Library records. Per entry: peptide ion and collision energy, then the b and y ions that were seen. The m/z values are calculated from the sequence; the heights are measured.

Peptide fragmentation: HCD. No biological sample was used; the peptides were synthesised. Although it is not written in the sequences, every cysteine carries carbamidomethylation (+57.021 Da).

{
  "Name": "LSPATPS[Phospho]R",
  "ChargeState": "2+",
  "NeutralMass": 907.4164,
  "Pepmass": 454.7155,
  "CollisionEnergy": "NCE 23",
  "moz": [175.12, 201.12, 354.66, 369.21, 398.17, 439.17, 470.26, 540.22, 708.31, 795.34],
  "relInt": [1, 19, 100, 1, 5, 3, 1, 3, 25, 2],
  "annotation": ["y(1)", "b(2)", "y(6) 2+", "b(4)", "y(7) 2+", "y(3)", "b(5)", "y(4)", "y(6)", "y(7)"]
}

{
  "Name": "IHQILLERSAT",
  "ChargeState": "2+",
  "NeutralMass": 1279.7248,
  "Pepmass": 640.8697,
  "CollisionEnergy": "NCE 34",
  "moz": [120.07, 251.15, 379.21, 434.24, 492.29, 563.28, 584.33, 676.36, 789.45, 902.53, 1030.59],
  "relInt": [10, 100, 44, 12, 9, 11, 46, 23, 45, 64, 98],
  "annotation": ["y(1)", "b(2)", "b(3)", "y(4)", "b(4)", "y(5)", "y(10) 2+", "y(6)", "y(7)", "y(8)", "y(9)"]
}

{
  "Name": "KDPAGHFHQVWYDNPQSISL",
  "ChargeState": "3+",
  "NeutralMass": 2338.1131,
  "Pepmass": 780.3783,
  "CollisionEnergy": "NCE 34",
  "moz": [110.07, 132.10, 219.13, 244.13, 332.22, 412.22, 445.72, 469.24, 509.75, 559.28, 606.30, 644.36, 652.32, 733.85, 753.37, 791.37, 848.39, 890.43, 896.91, 960.94, 1004.46, 1018.49, 1117.55],
  "relInt": [16, 30, 100, 38, 6, 3, 6, 5, 20, 33, 7, 4, 30, 21, 9, 34, 76, 11, 5, 4, 5, 8, 12],
  "annotation": ["immonium H", "y(1)", "y(2)", "b(2)", "y(3)", "b(4)", "b(8) 2+", "b(5)", "b(9) 2+", "b(10) 2+", "b(6)", "y(6)", "b(11) 2+", "b(12) 2+", "b(7)", "b(13) 2+", "b(14) 2+", "b(8)", "b(15) 2+", "b(16) 2+", "b(17) 2+", "b(9)", "b(10)"]
}

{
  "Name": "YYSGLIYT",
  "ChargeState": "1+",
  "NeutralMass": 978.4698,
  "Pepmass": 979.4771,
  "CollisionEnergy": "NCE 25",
  "moz": [283.13, 327.13, 396.21, 414.17, 471.19, 584.27, 653.35, 697.36, 860.42],
  "relInt": [11, 11, 4, 6, 11, 100, 5, 75, 21],
  "annotation": ["y(2)", "b(2)", "y(3)", "b(3)", "b(4)", "b(5)", "y(6)", "b(6)", "b(7)"]
}

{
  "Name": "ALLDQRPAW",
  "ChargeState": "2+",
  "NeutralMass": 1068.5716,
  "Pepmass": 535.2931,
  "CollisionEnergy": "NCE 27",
  "moz": [185.13, 205.10, 276.13, 298.21, 329.18, 373.19, 413.24, 443.23, 499.77, 529.29, 657.35, 697.40, 772.37, 794.45, 865.49, 885.46, 998.54],
  "relInt": [69, 12, 2, 11, 2, 13, 6, 42, 9, 13, 53, 12, 89, 1, 11, 100, 2],
  "annotation": ["b(2)", "y(1)", "y(2)", "b(3)", "y(5) 2+", "y(3)", "b(4)", "y(7) 2+", "y(8) 2+", "y(4)", "y(5)", "b(6)", "y(6)", "b(7)", "b(8)", "y(7)", "y(8)"]
}

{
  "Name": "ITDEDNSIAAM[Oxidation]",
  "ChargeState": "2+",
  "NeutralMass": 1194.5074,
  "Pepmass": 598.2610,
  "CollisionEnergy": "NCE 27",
  "moz": [166.05, 215.14, 237.09, 308.13, 330.17, 421.21, 459.21, 508.24, 574.24, 688.28, 775.31, 888.39, 959.43, 981.38, 1030.47],
  "relInt": [100, 8, 60, 34, 2, 4, 2, 4, 3, 4, 11, 5, 4, 1, 5],
  "annotation": ["y(1)", "b(2)", "y(2)", "y(3)", "b(3)", "y(4)", "b(4)", "y(5)", "b(5)", "b(6)", "b(7)", "b(8)", "b(9)", "y(9)", "b(10)"]
}

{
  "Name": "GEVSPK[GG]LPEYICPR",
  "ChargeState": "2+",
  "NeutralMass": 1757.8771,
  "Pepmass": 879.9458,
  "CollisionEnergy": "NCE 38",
  "moz": [175.12, 187.07, 272.17, 286.14, 373.17, 432.20, 467.73, 545.29, 693.86, 708.35, 837.39, 934.45, 1047.53, 1289.67, 1386.72, 1473.75],
  "relInt": [3, 17, 8, 5, 3, 7, 1, 4, 5, 17, 3, 100, 28, 6, 16, 3],
  "annotation": ["y(1)", "b(2)", "y(2)", "b(3)", "b(4)", "y(3)", "y(7) 2+", "y(4)", "y(10) 2+", "y(5)", "y(6)", "y(7)", "y(8)", "y(9)", "y(10)", "y(11)"]
}

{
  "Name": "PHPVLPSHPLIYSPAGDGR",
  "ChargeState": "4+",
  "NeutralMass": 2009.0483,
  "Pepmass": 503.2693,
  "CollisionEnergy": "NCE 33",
  "moz": [175.12, 232.14, 235.12, 286.64, 330.16, 347.17, 404.19, 431.24, 433.24, 475.23, 481.76, 538.31, 544.32, 572.28, 594.85, 659.31, 676.38, 719.90, 728.41, 822.37, 865.47, 935.46, 1145.59, 1188.69],
  "relInt": [4, 48, 100, 35, 2, 4, 41, 3, 6, 47, 2, 15, 4, 41, 14, 6, 4, 3, 2, 3, 5, 1, 2, 2],
  "annotation": ["y(1)", "y(2)", "b(2)", "y(6) 2+", "y(7) 2+", "y(3)", "y(4)", "b(4)", "b(8) 2+", "y(5)", "b(9) 2+", "b(10) 2+", "b(5)", "y(6)", "b(11) 2+", "y(7)", "b(12) 2+", "b(13) 2+", "b(7)", "y(8)", "b(8)", "y(9)", "y(11)", "b(11)"]
}

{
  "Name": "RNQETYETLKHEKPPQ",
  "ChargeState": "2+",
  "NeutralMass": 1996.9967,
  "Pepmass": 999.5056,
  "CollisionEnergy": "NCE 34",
  "moz": [147.08, 244.13, 341.18, 469.28, 528.25, 598.32, 700.85, 735.38, 765.37, 829.42, 877.94, 921.41, 1022.45, 1135.54, 1263.63, 1400.69, 1529.73, 1657.83],
  "relInt": [4, 37, 100, 7, 4, 2, 2, 3, 14, 12, 9, 5, 3, 5, 17, 4, 8, 27],
  "annotation": ["y(1)", "y(2)", "y(3)", "y(4)", "b(4)", "y(5)", "b(11) 2+", "y(6)", "b(12) 2+", "b(13) 2+", "b(14) 2+", "b(7)", "b(8)", "b(9)", "b(10)", "b(11)", "b(12)", "b(13)"]
}

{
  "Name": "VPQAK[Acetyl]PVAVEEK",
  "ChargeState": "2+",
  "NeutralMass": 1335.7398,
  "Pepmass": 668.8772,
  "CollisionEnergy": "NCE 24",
  "moz": [147.11, 197.13, 276.16, 325.19, 396.22, 405.20, 504.27, 566.33, 570.82, 575.30, 619.34, 771.42, 833.49, 932.56, 941.53, 1012.57, 1061.60, 1140.63, 1190.64],
  "relInt": [7, 4, 6, 4, 5, 3, 3, 19, 12, 2, 100, 29, 2, 3, 7, 11, 4, 9, 3],
  "annotation": ["y(1)", "b(2)", "y(2)", "b(3)", "b(4)", "y(3)", "y(4)", "b(5)", "y(10) 2+", "y(5)", "y(11) 2+", "y(7)", "b(8)", "b(9)", "y(8)", "y(9)", "b(10)", "y(10)", "b(11)"]
}